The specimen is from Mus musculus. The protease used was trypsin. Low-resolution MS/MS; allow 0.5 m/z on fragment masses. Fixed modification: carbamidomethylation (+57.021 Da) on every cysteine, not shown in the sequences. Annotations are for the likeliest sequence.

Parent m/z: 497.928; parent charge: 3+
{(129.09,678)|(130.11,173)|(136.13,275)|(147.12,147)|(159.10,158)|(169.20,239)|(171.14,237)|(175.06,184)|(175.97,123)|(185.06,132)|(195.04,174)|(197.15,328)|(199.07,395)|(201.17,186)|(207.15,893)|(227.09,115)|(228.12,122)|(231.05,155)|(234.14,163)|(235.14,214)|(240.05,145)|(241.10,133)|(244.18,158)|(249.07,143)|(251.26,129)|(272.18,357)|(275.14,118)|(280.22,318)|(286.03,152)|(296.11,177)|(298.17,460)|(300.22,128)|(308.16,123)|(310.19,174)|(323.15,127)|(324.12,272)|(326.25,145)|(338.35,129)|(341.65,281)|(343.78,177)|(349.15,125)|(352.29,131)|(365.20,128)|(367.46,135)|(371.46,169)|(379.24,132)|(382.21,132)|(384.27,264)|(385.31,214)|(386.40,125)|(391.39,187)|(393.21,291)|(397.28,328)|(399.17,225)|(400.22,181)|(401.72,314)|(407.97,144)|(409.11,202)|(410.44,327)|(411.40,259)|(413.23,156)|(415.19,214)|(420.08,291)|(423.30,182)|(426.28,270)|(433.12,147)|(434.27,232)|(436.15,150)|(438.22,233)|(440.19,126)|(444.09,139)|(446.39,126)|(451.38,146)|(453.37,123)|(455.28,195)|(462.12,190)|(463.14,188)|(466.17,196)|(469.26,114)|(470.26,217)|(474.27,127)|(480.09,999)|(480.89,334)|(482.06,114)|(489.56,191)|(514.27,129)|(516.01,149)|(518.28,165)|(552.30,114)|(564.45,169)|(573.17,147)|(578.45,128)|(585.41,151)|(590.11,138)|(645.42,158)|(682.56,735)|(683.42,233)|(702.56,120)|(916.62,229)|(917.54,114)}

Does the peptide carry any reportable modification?
None to report.

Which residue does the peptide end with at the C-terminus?
R, arginine.

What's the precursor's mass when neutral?
Neutral mass = 3 × (m/z − 1.00728) = 1490.762 Da.

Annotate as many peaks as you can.
- y1 +R, 175.06
- y2 +P, 272.18
- y4 +LE, 514.27
- y5 +A, 585.41
- y6 +P, 682.56
- y6²⁺, 341.65
- y7²⁺ +H, 410.44
- y8 +P, 916.62
- y9²⁺ +N, 516.01
- b2 +SF, 235.14
- b4 +IN, 462.12
- a2, 207.15
- y6 isotope, 683.42
- y8 isotope, 917.54

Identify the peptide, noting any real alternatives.
SFINNPHPALEPR
Confidence in the match: 99%